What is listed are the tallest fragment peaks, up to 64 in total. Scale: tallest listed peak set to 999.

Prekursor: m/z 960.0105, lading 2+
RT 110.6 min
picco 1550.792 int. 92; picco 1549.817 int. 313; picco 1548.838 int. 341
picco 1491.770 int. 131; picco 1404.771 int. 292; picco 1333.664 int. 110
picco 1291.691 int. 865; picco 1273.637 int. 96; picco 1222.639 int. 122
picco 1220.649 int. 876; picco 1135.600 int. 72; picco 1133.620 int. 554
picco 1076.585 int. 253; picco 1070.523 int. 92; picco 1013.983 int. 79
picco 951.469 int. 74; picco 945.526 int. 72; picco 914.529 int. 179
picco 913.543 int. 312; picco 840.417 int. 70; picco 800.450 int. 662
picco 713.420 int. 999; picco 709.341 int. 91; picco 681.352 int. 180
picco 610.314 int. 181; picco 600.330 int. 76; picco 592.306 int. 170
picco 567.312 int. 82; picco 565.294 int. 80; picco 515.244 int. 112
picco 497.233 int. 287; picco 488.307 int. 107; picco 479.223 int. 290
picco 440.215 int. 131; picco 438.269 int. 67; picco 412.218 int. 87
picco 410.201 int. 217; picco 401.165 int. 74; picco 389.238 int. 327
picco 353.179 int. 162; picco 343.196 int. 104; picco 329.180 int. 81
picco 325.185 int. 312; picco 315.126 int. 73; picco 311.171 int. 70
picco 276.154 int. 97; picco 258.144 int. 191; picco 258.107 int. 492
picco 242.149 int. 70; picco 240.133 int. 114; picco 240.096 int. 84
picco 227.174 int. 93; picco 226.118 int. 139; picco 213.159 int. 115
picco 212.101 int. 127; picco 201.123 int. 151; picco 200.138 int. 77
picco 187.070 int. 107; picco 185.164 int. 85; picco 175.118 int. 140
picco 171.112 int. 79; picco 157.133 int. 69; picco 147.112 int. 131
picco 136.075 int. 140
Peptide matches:
1) EGALGSLASGYLSPQVLEK | 99%
Modifications: none; Formula: C85H139N21O29; Theoretical neutral mass: 1918.0048 Da; Precursor mass error: +0.9 ppm; Cleavages seen: 15 of 18; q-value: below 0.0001; From protein: Probable nitronate monooxygenase (BATR1942_13470, A0ABN3ZDC5); Protein positions: 35-53; Order not shown by the fragments: E1-G2, G5-S6, P14-Q15
What each peak is: 147.11 is y(1) +K, 276.15 is y(2) +E, 389.24 is y(3) +L, 488.31 is y(4) +V, 713.42 is y(6) +PQ, 800.45 is y(7) +S, 913.54 is y(8) +L, 1076.59 is y(9) +Y, 1133.62 is y(10) +G, 567.31 is y(10)^2, 1220.65 is y(11) +S, 1291.69 is y(12) +A, 1404.77 is y(13) +L, 1548.84 is y(15) +GS, 187.07 is b(2) +EG, 258.11 is b(3) +A, 515.24 is b(6) +LGS, 258.14 is y(2)-H2O, 240.10 is b(3)-H2O, 353.18 is b(4)-H2O, 410.20 is b(5)-H2O, 497.23 is b(6)-H2O, 610.31 is b(7)-H2O, 681.35 is b(8)-H2O, 171.11 is internal LG, 185.16 is internal VL-CO, 201.12 is internal SL, 213.16 is internal VL, 226.12 is internal PQ, 242.15 is internal GAL, 325.19 is internal PQV, 329.18 is internal ALGS, 412.22 is internal SPQV, 438.27 is internal PQVL, 136.08 is immonium Y

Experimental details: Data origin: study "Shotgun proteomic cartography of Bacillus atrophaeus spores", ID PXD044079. The sample analysed here came from Bacillus atrophaeus ATCC 9372. Recorded for this sample: strain: ATCC 9372; material: spores; extract: SDS-PAGE single band, trypsin digest. Digest: trypsin. The measurements were made on Q Exactive HF.